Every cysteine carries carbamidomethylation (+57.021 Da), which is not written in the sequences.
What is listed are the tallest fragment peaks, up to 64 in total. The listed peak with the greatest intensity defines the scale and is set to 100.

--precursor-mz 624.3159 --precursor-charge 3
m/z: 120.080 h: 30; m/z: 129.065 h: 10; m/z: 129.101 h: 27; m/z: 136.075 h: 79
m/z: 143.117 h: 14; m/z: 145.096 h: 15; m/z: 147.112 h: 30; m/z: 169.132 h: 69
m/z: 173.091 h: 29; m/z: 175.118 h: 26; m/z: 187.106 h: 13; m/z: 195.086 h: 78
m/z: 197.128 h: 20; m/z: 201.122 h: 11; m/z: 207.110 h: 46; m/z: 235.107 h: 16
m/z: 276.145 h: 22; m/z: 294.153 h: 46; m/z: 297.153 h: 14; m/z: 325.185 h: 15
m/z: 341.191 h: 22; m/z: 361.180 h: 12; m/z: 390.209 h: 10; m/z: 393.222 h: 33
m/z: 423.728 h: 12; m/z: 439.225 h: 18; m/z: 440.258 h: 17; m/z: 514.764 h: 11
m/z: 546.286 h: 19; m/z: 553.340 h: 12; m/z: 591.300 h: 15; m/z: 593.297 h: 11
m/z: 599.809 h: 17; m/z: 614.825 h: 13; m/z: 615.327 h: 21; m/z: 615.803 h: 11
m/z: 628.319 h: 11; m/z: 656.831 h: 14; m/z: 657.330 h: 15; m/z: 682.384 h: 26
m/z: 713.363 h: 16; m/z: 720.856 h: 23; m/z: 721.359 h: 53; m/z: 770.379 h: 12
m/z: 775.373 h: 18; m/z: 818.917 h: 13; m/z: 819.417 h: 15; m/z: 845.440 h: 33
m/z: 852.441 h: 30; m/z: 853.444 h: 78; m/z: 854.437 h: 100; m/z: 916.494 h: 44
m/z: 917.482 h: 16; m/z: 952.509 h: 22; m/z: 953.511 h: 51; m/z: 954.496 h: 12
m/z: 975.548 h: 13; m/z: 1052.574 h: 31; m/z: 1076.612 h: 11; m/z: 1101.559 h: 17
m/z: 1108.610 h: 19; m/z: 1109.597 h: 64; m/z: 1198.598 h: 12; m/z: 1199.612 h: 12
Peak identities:
- y1-H2O, 129.10
- Imm-Y, 136.08
- y1, 147.11
- a2, 207.11
- b2, 235.11
- int VGH, 294.15
- int PVGA, 325.19
- y3, 341.19
- int PVGAGG, 439.23
- y4, 440.26
- y17³⁺, 546.29
- y5, 553.34
- y11-NH3²⁺, 591.30
- y11²⁺, 599.81
- y12²⁺, 628.32
- y13²⁺, 656.83
- y13²⁺ iso1, 657.33
- y6, 682.38
- y15²⁺, 720.86
- b9, 770.38
- y17²⁺, 818.92
- y17²⁺ iso1, 819.42
- y7, 845.44
- y8, 916.49
- y10, 1101.56
- y11, 1198.60
- y11 iso1, 1199.61
Peptide call: AYPVGAGGPGQAYELVGHK, probability 0.90
Modified residues: none | Monoisotopic mass: 1869.9373 Da | Mass error: -6.1 ppm | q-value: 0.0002 | Observed mass: 1869.926 Da

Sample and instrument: The enzyme used for digestion was trypsin. Fragmentation by HCD; spectra measured on Orbitrap Exploris 480.